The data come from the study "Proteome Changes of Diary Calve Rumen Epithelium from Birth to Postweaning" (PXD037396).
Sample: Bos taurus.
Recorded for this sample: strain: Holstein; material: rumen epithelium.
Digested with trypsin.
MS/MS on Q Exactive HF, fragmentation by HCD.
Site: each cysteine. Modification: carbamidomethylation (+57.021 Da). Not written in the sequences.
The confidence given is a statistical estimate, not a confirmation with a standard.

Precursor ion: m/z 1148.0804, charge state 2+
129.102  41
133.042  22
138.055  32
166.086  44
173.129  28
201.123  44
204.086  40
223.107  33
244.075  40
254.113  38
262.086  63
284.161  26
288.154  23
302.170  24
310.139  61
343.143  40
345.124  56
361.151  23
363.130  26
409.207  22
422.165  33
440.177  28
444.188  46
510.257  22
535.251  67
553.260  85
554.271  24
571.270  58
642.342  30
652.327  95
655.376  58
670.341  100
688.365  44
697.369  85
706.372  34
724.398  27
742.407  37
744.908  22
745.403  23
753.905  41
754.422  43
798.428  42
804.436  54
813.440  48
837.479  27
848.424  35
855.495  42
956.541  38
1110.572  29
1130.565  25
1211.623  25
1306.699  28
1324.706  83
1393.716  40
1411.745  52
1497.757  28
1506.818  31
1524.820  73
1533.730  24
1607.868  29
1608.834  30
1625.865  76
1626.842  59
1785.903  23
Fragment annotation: 166.086 = y1 +F, 223.107 = y2 +G, 310.139 = y3 +S, 409.207 = y4 +V, 510.257 = y5 +T, 571.270 = b6, 670.341 = b7 +V, 798.428 = b8 +K, 1110.572 = b11 +PSQ, 1211.623 = b12 +T, 1324.706 = b13 +L, 1411.745 = b14 +S, 706.372 = b14^2, 1524.820 = b15 +L, 1625.865 = b16 +T, 813.440 = b16^2, 1785.903 = b17 +C, 440.177 = b5-H2O, 553.260 = b6-H2O, 652.327 = b7-H2O, 1306.699 = b13-H2O, 1393.716 = b14-H2O, 697.369 = b14-H2O^2, 1506.818 = b15-H2O, 753.905 = b15-H2O^2, 1607.868 = b16-H2O, 1608.834 = b16-NH3, 804.436 = b16-H2O^2, 642.342 = a7, 173.129 = int. SL-CO, 201.123 = int. SL, 244.075 = int. TC-H2O, 262.086 = int. TC, 284.161 = int. TLS-H2O, 288.154 = int. TVS, 302.170 = int. TLS, 343.143 = int. CTV-H2O, 345.124 = int. TCT-H2O, 361.151 = int. CTV, 363.130 = int. TCT, 133.042 = imm C(cam)
Ranked matches:
#1 ESGPSLVKPSQTLSLTCTVSGF, 0.99
Molecular formula: C99H163N25O35S | Matched intensity: 68% | Cleavages seen: 14 of 21 | Precursor neutral mass: 2294.146 Da | Residues the ladder does not order: E1-L6, P9-Q11